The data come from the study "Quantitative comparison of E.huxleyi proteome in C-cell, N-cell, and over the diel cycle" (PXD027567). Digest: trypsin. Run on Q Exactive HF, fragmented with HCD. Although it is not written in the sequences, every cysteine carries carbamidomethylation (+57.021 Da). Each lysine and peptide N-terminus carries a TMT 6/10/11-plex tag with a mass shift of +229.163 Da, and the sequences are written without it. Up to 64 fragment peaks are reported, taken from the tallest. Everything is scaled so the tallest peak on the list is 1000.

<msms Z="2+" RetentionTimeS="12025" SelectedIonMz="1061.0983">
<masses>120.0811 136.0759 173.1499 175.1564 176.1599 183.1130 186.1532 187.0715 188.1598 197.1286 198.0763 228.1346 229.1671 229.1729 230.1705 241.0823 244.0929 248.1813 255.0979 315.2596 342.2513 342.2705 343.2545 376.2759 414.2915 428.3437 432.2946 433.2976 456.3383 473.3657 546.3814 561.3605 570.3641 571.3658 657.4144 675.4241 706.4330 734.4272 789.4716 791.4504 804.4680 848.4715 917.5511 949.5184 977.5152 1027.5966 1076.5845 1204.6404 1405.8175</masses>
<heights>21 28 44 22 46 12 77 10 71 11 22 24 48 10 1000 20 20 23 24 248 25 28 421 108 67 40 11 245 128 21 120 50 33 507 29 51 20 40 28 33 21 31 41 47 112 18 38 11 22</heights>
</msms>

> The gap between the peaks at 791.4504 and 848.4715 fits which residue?
They sit 57.0211 apart, and that matches glycine (G) (residue mass 57.0215).

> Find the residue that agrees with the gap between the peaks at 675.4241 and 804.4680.
The separation is 129.0439, consistent with glutamate (E) at residue mass 129.0426.

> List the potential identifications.
1. LLDYGGEVQLEEIGK	0.99

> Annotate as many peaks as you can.
imm. Y (136.08), int GE (187.07), int VQ (228.13), tag ion (230.17), int GGE (244.09), a1 (315.26), b1 (343.25), y1 (376.28), a2 (428.34), y2 (433.30), b2 (456.34), y3 (546.38), b3 (571.37), y4-18 (657.41), y4 (675.42), a4 (706.43), b4 (734.43), b5 (791.45), y5 (804.47), b6 (848.47), y6 (917.55), a7 (949.52), b7 (977.52), y7-18 (1027.60), b8 (1076.58), b9 (1204.64)

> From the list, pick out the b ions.
b1, b2, b3, b4, b5, b6, b7, b8 and b9.

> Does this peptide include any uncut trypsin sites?
No missed cleavages.

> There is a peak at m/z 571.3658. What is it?
The ion b3 accounts for m/z 571.3658: the first 3 residues (LLD), charge 1+.